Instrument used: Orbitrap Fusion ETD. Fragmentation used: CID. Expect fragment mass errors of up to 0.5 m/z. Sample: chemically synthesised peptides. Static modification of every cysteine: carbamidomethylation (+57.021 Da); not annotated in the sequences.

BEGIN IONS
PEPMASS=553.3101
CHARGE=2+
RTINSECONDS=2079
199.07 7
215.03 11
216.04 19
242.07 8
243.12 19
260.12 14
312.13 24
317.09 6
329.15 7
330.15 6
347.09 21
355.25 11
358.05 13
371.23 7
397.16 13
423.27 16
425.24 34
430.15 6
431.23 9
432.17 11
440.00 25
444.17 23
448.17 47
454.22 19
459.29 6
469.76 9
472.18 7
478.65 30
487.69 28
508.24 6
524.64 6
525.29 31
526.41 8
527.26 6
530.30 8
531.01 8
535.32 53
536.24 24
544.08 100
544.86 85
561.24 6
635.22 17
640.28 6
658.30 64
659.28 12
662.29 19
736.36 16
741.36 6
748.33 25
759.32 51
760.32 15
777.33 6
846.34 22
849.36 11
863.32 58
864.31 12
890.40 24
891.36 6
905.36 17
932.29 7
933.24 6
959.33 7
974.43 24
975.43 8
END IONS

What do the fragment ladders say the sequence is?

Neutral mass 1104.606 Da (precursor m/z 553.3101, 2+).

The y ions, taken from the C-terminus, build up from water plus a proton (19.018):
y2 260.12: +241.10 = a gap consistent with K/Q + L/I
y3 347.09: +86.97 = S
y4 448.17: +101.08 = T
y5 561.24: +113.07 = L/I
y6 662.29: +101.05 = T
y7 777.33: +115.04 = D
y8 890.40: +113.07 = L/I
Last y -> MH+ (whole peptide): 215.21 = a gap consistent with K/Q + S, or N + T

b ions: N-terminus first, starting mass one proton (1.007):
b2 216.04: +215.03 = a gap consistent with K/Q + S, or N + T
b4 444.17: +228.13 = a gap consistent with D + L/I, or E + V, or M + P, or N + N
b6 658.30: +214.13 = a gap consistent with D + V, or L/I + T
b7 759.32: +101.02 = T
b8 846.34: +87.02 = S
b9 974.43: +128.09 = K/Q
From the last b ion up to MH+ less water: 113.17 = L/I

Result: <215.03>LDTLTS(K/Q)L, incomplete where a mass is shown. Any L could be I.

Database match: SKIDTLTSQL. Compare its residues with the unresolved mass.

- SK: calculated 215.127, observed 215.03
Peptide mass: 1104.603 Da (calculated).

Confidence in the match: almost certain
What each peak is: 260.12 -> y2 | 347.09 -> y3 | 448.17 -> y4 | 561.24 -> y5 | 662.29 -> y6 | 777.33 -> y7 | 890.40 -> y8 | 216.04 -> b2 | 444.17 -> b4 | 658.30 -> b6 | 759.32 -> b7 | 846.34 -> b8 | 974.43 -> b9 | 487.69 -> b9^2+ | 242.07 -> y2-H2O | 243.12 -> y2-NH3 | 430.15 -> y4-H2O | 431.23 -> y4-NH3 | 199.07 -> b2-NH3 | 312.13 -> b3-NH3 | 640.28 -> b6-H2O | 741.36 -> b7-H2O | 544.08 -> p-H2O^2+ | 659.28 -> b6 M+1 | 891.36 -> y8 M+1 | 975.43 -> b9 M+1